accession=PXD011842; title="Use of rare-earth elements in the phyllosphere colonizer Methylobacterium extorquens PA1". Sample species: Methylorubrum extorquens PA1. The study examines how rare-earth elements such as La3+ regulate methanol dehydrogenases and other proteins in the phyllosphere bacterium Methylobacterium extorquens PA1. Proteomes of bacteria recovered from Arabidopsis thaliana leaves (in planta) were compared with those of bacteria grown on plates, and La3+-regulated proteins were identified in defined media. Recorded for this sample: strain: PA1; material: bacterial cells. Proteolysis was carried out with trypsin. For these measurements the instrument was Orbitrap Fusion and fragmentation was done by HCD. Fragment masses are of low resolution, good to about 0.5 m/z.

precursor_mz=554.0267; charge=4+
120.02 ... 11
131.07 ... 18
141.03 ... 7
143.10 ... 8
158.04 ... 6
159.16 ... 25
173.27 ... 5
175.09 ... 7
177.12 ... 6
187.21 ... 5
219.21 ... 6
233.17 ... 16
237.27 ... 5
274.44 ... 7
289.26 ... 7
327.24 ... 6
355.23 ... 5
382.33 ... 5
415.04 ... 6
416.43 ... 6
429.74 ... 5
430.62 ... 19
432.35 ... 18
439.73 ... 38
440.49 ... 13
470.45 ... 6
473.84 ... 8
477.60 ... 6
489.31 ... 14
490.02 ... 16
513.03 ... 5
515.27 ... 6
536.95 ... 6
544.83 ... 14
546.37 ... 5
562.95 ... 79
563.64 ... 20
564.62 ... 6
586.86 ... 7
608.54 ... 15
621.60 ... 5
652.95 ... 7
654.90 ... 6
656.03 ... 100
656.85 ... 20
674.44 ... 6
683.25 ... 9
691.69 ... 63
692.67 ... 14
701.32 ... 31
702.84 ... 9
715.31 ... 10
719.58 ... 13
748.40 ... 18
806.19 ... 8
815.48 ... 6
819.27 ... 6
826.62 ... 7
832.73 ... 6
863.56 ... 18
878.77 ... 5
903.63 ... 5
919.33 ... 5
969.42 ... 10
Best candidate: ASGTTADDLAWFVPHQANRR
Probability correct: 0.99
Chemical formula: C96H145N31O30; Precursor mass error: +0.1 ppm; Explained intensity: 46%; Bond coverage: 7 of 19; From protein: Beta-ketoacyl-[acyl-carrier-protein] synthase III (fabH, A0A1S1P7V4); Species: Methylorubrum extorquens; Neutral mass: 2212.078 Da; Residues whose order the peaks leave open: A1-A6, F12-V13, P14-R19
Annotated peaks:
120.02 ... 11 [immonium F]
131.07 ... 18 [a2]
141.03 ... 7 [?]
143.10 ... 8 [?]
158.04 ... 6 [?]
159.16 ... 25 [?]
173.27 ... 5 [?]
175.09 ... 7 [y1]
177.12 ... 6 [?]
187.21 ... 5 [?]
219.21 ... 6 [?]
233.17 ... 16 [?]
237.27 ... 5 [?]
274.44 ... 7 [?]
289.26 ... 7 [?]
327.24 ... 6 [?]
355.23 ... 5 [?]
382.33 ... 5 [?]
415.04 ... 6 [?]
416.43 ... 6 [?]
429.74 ... 5 [?]
430.62 ... 19 [?]
432.35 ... 18 [?]
439.73 ... 38 [y7 2+]
440.49 ... 13 [?]
470.45 ... 6 [?]
473.84 ... 8 [?]
477.60 ... 6 [?]
489.31 ... 14 [b6]
490.02 ... 16 [?]
513.03 ... 5 [?]
515.27 ... 6 [?]
536.95 ... 6 [?]
544.83 ... 14 [?]
546.37 ... 5 [?]
562.95 ... 79 [y9 2+]
563.64 ... 20 [?]
564.62 ... 6 [?]
586.86 ... 7 [?]
608.54 ... 15 [?]
621.60 ... 5 [?]
652.95 ... 7 [?]
654.90 ... 6 [?]
656.03 ... 100 [y10 2+]
656.85 ... 20 [?]
674.44 ... 6 [?]
683.25 ... 9 [?]
691.69 ... 63 [y11 2+]
692.67 ... 14 [?]
701.32 ... 31 [b8-H2O]
702.84 ... 9 [?]
715.31 ... 10 [?]
719.58 ... 13 [b8]
748.40 ... 18 [y12 2+]
806.19 ... 8 [?]
815.48 ... 6 [?]
819.27 ... 6 [?]
826.62 ... 7 [?]
832.73 ... 6 [?]
863.56 ... 18 [?]
878.77 ... 5 [?]
903.63 ... 5 [b10]
919.33 ... 5 [?]
969.42 ... 10 [?]